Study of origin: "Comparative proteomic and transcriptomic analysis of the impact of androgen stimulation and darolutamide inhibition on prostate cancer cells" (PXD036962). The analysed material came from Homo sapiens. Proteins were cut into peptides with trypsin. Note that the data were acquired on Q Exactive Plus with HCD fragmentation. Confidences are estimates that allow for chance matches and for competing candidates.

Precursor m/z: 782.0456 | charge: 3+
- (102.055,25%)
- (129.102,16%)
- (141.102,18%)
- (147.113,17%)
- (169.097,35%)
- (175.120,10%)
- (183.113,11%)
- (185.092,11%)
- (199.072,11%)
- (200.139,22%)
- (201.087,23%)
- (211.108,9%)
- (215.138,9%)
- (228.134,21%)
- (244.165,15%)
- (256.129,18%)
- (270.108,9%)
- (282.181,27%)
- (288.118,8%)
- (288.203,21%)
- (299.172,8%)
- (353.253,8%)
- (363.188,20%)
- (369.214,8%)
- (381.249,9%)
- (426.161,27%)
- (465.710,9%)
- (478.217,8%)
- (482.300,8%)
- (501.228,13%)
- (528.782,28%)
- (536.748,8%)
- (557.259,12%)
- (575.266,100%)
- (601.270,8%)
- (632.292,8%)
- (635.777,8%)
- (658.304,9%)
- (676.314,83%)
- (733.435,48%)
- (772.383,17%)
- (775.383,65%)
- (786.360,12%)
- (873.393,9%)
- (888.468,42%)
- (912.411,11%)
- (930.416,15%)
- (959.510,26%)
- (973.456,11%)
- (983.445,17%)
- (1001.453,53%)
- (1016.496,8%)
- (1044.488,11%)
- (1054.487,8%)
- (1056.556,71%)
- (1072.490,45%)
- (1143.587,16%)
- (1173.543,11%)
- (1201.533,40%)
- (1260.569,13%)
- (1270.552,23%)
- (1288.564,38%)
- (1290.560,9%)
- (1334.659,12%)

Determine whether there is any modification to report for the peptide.
Modifications to report: none.

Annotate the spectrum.
102.06  a1
129.10  y1-H2O
141.10  internal-PA-CO
147.11  y1
169.10  internal-PA
185.09  internal-SP
201.09  internal-AE
215.14  a2
256.13  b4-NH3^2
270.11  internal-AES-H2O
282.18  internal-PAL
288.12  internal-AES
363.19  y3
369.21  internal-SPAL
381.25  internal-PALV
465.71  b8^2
478.22  y4
482.30  internal-PALVT
501.23  b9^2
528.78  y10^2
536.75  b10^2
557.26  y5-H2O
575.27  y5
601.27  b11^2
635.78  b12-H2O^2
658.30  y6-H2O
676.31  y6
775.38  y7
786.36  b6
873.39  b7
888.47  y8
912.41  b8-H2O
930.42  b8
959.51  y9
973.46  a9
983.45  b9-H2O
1001.45  b9
1044.49  a10
1054.49  b10-H2O
1056.56  y10
1072.49  b10
1143.59  y11
1173.54  a11
1201.53  b11
1260.57  a12
1270.55  b12-H2O
1288.56  b12

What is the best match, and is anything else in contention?
* ELEREESGAAESPALVTPDSEK | 0.99

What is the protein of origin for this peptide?
Protein KTI12 homolog (KTI12, Q96EK9), residues 173 to 194.

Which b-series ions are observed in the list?
b6, b7, b8, b9, b10, b11 and b12.

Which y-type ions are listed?
y1, y3, y4, y5, y6, y7, y8, y9, y10 and y11.

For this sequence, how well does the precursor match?
Taking 782.0432 as the calculated m/z, the error equals +3.1 ppm.